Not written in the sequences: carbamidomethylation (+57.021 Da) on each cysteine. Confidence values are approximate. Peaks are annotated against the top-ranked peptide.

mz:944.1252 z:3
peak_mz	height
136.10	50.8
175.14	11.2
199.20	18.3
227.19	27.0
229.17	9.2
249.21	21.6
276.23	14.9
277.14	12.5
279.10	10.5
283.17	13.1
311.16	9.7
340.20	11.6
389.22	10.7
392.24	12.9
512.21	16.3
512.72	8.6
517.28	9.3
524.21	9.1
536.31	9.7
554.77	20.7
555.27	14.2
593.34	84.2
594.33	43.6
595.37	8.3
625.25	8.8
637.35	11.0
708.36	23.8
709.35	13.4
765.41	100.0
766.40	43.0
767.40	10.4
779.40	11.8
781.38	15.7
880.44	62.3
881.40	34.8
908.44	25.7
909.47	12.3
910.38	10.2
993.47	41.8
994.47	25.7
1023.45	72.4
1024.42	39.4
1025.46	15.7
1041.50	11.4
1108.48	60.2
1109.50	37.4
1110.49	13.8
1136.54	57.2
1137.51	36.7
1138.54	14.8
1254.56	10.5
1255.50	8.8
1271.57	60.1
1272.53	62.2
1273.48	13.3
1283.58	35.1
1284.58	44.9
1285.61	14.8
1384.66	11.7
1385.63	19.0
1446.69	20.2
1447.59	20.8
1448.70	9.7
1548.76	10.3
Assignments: 175.14 is y1 +R, 276.23 is y2 +T, 389.22 is y3 +I, 536.31 is y4 +F, 593.34 is y5 +G, 765.41 is y7 +GD, 880.44 is y8 +D, 993.47 is y9 +L, 1108.48 is y10 +D, 554.77 is y10²⁺, 1271.57 is y11 +Y, 1384.66 is y12 +I, 637.35 is b6, 779.40 is b8 +AA, 908.44 is b9 +E, 1023.45 is b10 +D, 512.21 is b10²⁺, 1136.54 is b11 +I, 1283.58 is b12 +F, 1446.69 is b13 +Y, 1254.56 is y11-NH3, 708.36 is y6 or b7, 136.10 is Imm-Y, 594.33 is y5 13C, 766.40 is y7 13C, 881.40 is y8 13C, 909.47 is b9 13C, 994.47 is y9 13C, 1024.42 is b10 13C, 1109.50 is y10 13C, 1137.51 is b11 13C, 1255.50 is y11-NH3 13C, 1447.59 is b13 13C
Ranked matches:
1. LEGVTHAAEDIFYIYDLDGDGFITR - high, 99%
PTMs: none
Theoretical neutral mass: 2829.3497 Da
Precursor mass error: +1.4 ppm
Share of listed intensity explained: 70%
Protein match: Transaldolase (tal, Q119R0)
Location: 326-350
Organism: Trichodesmium erythraeum
Neutral mass: 2829.354 Da
Residues the ladder does not order: L1-H6, G19-D20

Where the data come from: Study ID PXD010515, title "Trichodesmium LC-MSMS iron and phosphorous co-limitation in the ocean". Biological source: Trichodesmium erythraeum IMS101. Peptides were produced with trypsin as the protease. The measurements were made on Orbitrap Fusion. Expect fragment mass errors of up to 0.5 m/z.